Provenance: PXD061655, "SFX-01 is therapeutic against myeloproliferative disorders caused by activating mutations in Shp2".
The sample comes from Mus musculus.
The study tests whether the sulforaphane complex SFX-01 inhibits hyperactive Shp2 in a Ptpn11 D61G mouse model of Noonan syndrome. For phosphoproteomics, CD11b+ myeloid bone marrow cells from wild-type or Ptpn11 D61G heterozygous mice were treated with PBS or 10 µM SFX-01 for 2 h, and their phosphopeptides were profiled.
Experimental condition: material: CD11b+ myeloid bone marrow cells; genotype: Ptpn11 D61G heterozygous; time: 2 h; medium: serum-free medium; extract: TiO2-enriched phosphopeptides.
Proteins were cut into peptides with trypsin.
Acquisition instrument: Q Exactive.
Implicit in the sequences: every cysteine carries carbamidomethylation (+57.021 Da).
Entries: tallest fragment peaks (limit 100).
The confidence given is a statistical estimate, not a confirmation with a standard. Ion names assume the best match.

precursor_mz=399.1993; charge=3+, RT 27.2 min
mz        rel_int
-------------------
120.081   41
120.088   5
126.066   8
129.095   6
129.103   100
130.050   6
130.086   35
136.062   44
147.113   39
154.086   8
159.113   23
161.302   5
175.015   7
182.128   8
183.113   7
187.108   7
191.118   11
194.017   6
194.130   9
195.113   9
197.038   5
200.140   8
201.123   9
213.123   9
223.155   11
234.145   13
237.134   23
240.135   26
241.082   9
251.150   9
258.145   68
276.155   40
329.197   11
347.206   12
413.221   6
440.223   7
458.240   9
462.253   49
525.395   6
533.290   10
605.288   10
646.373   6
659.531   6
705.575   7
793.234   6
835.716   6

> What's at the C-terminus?
Lysine, i.e. K.

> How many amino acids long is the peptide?
A total of 10 residues.

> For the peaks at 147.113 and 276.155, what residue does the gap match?
A gap of 129.042 fits glutamate (E), residue mass 129.043.

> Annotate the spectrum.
{"147.11": "y1", "276.16": "y2", "462.25": "y4", "200.14": "b2", "347.21": "b3", "605.29": "b5", "129.10": "y1-H2O", "130.09": "y1-NH3", "258.15": "y2-H2O", "182.13": "b2-H2O", "183.11": "b2-NH3", "329.20": "b3-H2O", "458.24": "b4-H2O", "159.11": "int SV-CO", "187.11": "int SV", "120.08": "imm F"}

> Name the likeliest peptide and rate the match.
KAFEEESVEK
Probability: 99%